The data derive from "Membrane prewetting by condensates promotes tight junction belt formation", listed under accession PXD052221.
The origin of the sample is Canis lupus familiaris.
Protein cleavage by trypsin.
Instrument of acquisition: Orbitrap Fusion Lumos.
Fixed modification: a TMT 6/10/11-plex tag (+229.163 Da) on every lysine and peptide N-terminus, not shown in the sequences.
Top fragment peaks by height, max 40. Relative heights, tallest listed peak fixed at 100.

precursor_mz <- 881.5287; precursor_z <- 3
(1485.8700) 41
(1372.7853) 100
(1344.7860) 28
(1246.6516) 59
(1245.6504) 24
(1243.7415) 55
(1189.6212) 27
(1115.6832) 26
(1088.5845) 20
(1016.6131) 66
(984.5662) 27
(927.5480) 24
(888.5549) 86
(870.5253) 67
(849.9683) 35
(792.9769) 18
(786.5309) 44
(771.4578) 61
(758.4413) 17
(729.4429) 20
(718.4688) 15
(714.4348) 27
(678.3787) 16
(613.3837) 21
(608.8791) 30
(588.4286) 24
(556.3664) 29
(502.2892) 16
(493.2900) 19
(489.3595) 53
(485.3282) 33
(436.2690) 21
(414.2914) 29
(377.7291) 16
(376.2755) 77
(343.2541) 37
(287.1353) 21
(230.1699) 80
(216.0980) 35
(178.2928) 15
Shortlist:
* SKVDQVQEIVTGNPTVIK | 0.99
Mods: only the fixed ones
Chemical formula: C109[13C]12H207N26[15N]3O35
Theoretical neutral mass: 2641.5623 Da
Bonds covered: 11 of 17
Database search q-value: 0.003
Protein match: Ras GTPase-activating-like protein IQGAP1 (IQGAP1, A0A8C0RAA7)
Protein's organism: Canis lupus
Measured neutral mass: 2641.564 Da
Annotation: y1 at 376.28; y2 at 489.36; y3 at 588.43; y5 at 786.53; b4 at 888.55; b5 at 1016.61; b6 at 1115.68; b7 at 1243.74; b8 at 1372.79; b9 at 1485.87; b10++ at 792.98; b4-NH3++ at 436.27; b8-NH3++ at 678.38; a8 at 1344.79; cleaved tag at 230.17